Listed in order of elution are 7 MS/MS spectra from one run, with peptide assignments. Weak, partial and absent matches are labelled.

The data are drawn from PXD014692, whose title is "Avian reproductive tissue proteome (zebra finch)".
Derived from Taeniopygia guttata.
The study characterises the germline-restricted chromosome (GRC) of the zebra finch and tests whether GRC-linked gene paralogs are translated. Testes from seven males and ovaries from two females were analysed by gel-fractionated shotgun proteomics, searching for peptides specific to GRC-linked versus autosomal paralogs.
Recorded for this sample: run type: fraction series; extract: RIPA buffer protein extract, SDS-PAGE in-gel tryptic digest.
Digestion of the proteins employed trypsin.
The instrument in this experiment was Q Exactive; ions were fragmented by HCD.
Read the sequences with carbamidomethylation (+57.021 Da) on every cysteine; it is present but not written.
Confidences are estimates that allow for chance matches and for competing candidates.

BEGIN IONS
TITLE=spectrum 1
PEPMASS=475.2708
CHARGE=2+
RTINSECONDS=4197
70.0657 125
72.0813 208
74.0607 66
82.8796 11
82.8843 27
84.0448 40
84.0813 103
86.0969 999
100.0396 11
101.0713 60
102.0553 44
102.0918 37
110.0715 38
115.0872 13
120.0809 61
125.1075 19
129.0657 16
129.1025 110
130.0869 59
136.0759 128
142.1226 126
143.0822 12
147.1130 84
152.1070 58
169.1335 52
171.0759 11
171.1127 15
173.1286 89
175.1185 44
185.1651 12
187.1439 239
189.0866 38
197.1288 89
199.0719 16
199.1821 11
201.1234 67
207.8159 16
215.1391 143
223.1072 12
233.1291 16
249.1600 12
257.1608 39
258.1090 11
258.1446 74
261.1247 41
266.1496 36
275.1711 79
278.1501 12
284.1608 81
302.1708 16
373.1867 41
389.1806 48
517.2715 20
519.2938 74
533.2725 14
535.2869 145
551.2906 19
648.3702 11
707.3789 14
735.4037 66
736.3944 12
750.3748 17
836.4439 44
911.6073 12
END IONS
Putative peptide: LTSLP[Oxidation]FQK - more likely than not
Peak labels: {"70.0657": "Imm-P", "74.0607": "Imm-T", "84.0448": "Imm-Q-NH3", "84.0813": "Imm-K-NH3", "86.0969": "Imm-L/I", "101.0713": "Imm-Q", "120.0809": "Imm-F", "129.1025": "y1-H2O+", "130.0869": "y1-NH3+", "147.1130": "y1+", "171.0759": "int(TS-H2O)", "173.1286": "int(SL-CO)", "187.1439": "a2+", "189.0866": "int(TS)", "197.1288": "b2-H2O+", "201.1234": "int(SL)", "215.1391": "b2+", "233.1291": "int(P[Oxidation]F-CO)", "257.1608": "y2-H2O+", "258.1446": "y2-NH3+", "261.1247": "int(P[Oxidation]F)", "275.1711": "y2+", "284.1608": "b3-H2O+", "302.1708": "b3+", "389.1806": "int(P[Oxidation]FQ)", "535.2869": "y4+", "648.3702": "y5+", "735.4037": "y6+", "836.4439": "y7+"}

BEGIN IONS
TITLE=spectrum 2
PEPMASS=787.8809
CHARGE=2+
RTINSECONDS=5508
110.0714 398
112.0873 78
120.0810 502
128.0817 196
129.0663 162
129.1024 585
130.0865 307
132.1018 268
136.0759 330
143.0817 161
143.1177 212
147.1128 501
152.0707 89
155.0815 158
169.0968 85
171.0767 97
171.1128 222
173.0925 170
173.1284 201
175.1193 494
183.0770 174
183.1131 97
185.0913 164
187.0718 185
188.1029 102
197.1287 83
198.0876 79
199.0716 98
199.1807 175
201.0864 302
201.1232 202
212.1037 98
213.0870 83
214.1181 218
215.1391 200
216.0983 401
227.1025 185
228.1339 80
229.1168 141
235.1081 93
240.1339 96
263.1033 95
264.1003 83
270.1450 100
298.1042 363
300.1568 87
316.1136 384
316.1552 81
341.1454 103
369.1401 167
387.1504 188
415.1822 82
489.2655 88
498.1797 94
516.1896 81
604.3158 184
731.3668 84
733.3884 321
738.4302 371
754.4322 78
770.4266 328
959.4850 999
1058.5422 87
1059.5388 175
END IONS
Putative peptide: EADAEVPEPFAAEAK at M+1 - highly likely
Peak labels: {"120.0810": "Imm-F", "129.1024": "y1-H2O+", "130.0865": "y1-NH3+", "147.1128": "y1+", "173.0925": "a2+", "183.0770": "b2-H2O+", "201.0864": "b2+", "201.1232": "y2-NH3+", "298.1042": "b3-H2O+", "300.1568": "int(AEV)", "316.1136": "b3+", "369.1401": "b4-H2O+", "387.1504": "b4+", "415.1822": "int(DAEV)", "489.2655": "y5+", "498.1797": "b5-H2O+", "516.1896": "b5+", "733.3884": "y7+", "959.4850": "y9+", "1058.5422": "y10+", "1059.5388": "y10+ iso1"}

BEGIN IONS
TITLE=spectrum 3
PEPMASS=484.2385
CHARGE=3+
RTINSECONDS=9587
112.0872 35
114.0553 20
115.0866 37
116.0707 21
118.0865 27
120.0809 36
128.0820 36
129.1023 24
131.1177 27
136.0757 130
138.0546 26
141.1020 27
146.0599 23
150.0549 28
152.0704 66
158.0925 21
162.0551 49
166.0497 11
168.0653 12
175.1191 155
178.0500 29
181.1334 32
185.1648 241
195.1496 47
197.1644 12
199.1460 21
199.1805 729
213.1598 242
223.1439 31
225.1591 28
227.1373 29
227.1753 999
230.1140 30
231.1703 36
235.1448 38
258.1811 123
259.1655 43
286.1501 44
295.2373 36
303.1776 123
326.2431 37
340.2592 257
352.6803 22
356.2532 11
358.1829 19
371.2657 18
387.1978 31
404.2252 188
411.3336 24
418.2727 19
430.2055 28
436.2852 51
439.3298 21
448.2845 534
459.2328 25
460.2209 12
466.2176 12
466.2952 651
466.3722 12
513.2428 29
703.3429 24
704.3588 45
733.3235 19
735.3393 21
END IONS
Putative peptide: KTNDSQAWNTAGR at M+2 - more likely than not
Peak labels: {"112.0872": "Imm-R-NH3", "158.0925": "y1-NH3+", "175.1191": "y1+", "230.1140": "b4++", "286.1501": "y3-NH3+", "303.1776": "y3+", "352.6803": "y6++", "387.1978": "y4-NH3+", "404.2252": "y4+", "466.2176": "b8++"}

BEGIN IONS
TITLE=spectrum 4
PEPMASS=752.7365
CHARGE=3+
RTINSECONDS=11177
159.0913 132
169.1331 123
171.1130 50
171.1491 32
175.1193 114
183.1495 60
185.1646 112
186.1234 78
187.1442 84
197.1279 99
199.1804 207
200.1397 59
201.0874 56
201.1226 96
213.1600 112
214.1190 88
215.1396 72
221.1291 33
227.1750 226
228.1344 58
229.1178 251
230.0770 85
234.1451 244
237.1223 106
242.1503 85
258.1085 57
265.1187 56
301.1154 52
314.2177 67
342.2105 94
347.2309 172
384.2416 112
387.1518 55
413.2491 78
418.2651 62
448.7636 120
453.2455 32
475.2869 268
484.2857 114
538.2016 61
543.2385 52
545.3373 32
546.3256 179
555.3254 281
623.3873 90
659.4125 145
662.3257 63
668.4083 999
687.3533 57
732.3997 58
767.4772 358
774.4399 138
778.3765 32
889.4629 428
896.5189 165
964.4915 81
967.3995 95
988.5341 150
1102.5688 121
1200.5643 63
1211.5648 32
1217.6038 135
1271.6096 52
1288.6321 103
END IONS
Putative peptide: LQVVGRAGTGVDNVDVEAATRK at M+1 - more likely than not; else LQ[Deamidated]VVGRAGTGVDNVDVEAATRK - less likely
A deamidated peptide is hard to tell from a heavier isotope of the unmodified one.
Peak labels (first sequence): {"242.1503": "b2+", "475.2869": "y4+", "546.3256": "y5+", "687.3533": "y13++", "774.4399": "y7+", "889.4629": "y8+", "988.5341": "y9+", "1102.5688": "y10+", "1200.5643": "y11-NH3+", "1217.6038": "y11+"}

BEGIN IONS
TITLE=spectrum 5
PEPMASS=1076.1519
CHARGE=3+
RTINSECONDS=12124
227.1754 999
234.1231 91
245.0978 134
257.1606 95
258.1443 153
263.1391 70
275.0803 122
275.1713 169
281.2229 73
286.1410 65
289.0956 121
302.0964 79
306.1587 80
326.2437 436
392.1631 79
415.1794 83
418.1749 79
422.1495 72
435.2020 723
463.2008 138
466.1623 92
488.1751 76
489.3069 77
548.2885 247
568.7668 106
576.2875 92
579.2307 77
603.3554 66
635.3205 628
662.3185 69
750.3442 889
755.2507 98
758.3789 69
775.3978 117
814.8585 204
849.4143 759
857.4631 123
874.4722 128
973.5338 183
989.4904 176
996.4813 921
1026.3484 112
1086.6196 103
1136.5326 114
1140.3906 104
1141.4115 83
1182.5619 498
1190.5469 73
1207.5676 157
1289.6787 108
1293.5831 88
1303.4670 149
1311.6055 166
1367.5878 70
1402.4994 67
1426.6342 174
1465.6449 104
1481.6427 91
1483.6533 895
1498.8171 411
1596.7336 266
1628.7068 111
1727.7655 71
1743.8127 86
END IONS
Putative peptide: ILVYNGDVDM[Oxidation]ACNFLGDEWFVDSLCQK at M+2 - almost certain
Peak labels: {"227.1754": "b2+", "257.1606": "y2-H2O+", "258.1443": "y2-NH3+", "263.1391": "int(VY)", "275.0803": "int(CN)", "275.1713": "y2+", "286.1410": "int(LGD)", "289.0956": "int(CQ)", "302.0964": "int(GDE)", "326.2437": "b3+", "415.1794": "int(LGDE)", "418.1749": "y3-NH3+", "422.1495": "int(CNF)", "435.2020": "y3+", "463.2008": "int(EWF)", "488.1751": "int(GDEW)", "489.3069": "b4+", "548.2885": "y4+", "603.3554": "b5+", "635.3205": "y5+", "750.3442": "y6+", "758.3789": "b7-NH3+", "775.3978": "b7+", "849.4143": "y7+", "874.4722": "b8+", "989.4904": "b9+", "996.4813": "y8+", "1136.5326": "b10+", "1182.5619": "y9+", "1190.5469": "b11-NH3+", "1207.5676": "b11+", "1293.5831": "y10-H2O+", "1311.6055": "y10+", "1367.5878": "b12+", "1426.6342": "y11+", "1465.6449": "y12-H2O+", "1481.6427": "b13+", "1483.6533": "y12+", "1596.7336": "y13+", "1628.7068": "b14+", "1743.8127": "y14+"}

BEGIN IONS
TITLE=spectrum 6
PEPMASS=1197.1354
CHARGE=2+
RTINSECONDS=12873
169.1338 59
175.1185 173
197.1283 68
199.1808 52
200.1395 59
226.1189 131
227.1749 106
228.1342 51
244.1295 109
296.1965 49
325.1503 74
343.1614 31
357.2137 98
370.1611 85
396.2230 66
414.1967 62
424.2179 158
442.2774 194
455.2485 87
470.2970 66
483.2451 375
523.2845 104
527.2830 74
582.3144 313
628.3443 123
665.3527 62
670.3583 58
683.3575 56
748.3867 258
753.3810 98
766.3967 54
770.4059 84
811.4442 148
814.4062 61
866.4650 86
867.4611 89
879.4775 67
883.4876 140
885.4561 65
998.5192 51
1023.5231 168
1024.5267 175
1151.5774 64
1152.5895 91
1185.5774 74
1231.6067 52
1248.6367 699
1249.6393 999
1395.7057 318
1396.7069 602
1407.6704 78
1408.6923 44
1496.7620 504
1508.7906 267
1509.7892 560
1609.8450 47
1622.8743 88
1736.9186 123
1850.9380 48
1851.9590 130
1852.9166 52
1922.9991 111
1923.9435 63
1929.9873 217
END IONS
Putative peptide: GSVLLADNIIFPGAPDFLNYVR at M+2 - almost certain
Peak labels: {"175.1185": "y1+", "226.1189": "b3-H2O+", "244.1295": "b3+", "343.1614": "int(DNI)", "357.2137": "b4+", "414.1967": "int(LADN)", "470.2970": "b5+", "753.3810": "b8-NH3+", "770.4059": "b8+", "811.4442": "y6+", "866.4650": "b9-NH3+", "867.4611": "b9-NH3+ iso1", "883.4876": "b9+", "1023.5231": "y8+", "1024.5267": "y8+ iso1", "1151.5774": "y10+", "1152.5895": "y10+ iso1", "1231.6067": "y11-NH3+", "1248.6367": "y11+", "1249.6393": "y11+ iso1", "1395.7057": "y12+", "1396.7069": "y12+ iso1", "1508.7906": "y13+", "1509.7892": "y13+ iso1", "1850.9380": "y16+"}

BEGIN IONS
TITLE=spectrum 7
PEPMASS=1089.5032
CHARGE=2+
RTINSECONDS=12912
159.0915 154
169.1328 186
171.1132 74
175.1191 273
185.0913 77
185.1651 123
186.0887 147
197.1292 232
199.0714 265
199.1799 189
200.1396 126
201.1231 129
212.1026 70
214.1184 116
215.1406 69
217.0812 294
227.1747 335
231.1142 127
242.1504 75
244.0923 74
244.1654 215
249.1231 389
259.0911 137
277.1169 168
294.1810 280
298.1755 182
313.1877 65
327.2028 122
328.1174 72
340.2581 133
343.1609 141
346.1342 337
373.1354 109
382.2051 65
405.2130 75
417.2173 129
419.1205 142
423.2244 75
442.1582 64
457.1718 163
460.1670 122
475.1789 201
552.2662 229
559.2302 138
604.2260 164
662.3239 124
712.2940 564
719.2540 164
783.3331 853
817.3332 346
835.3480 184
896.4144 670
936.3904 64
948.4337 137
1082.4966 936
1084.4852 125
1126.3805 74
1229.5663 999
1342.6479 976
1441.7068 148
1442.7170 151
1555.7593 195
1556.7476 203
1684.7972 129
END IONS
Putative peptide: EFSEENVLFWLACEEFK at M+1 - almost certain
Peak labels: {"159.0915": "Imm-W", "199.0714": "int(SE-H2O)", "214.1184": "int(NV)", "217.0812": "int(SE)", "244.0923": "int(EN)", "249.1231": "a2+", "259.0911": "int(EE)", "277.1169": "b2+", "294.1810": "y2+", "327.2028": "int(NVL)", "343.1609": "int(ENV)", "346.1342": "b3-H2O+", "373.1354": "int(EEN)", "405.2130": "y3-H2O+", "419.1205": "int(CEE)", "423.2244": "y3+", "460.1670": "int(SEEN)", "475.1789": "b4-H2O+", "552.2662": "y4+", "604.2260": "b5-H2O+", "712.2940": "y5+", "719.2540": "b6-NH3+", "783.3331": "y6+", "817.3332": "b7-H2O+", "835.3480": "b7+", "896.4144": "y7+", "948.4337": "b8+", "1082.4966": "y8+", "1229.5663": "y9+", "1342.6479": "y10+", "1441.7068": "y11+", "1442.7170": "y11+ iso1", "1555.7593": "y12+", "1684.7972": "y13+"}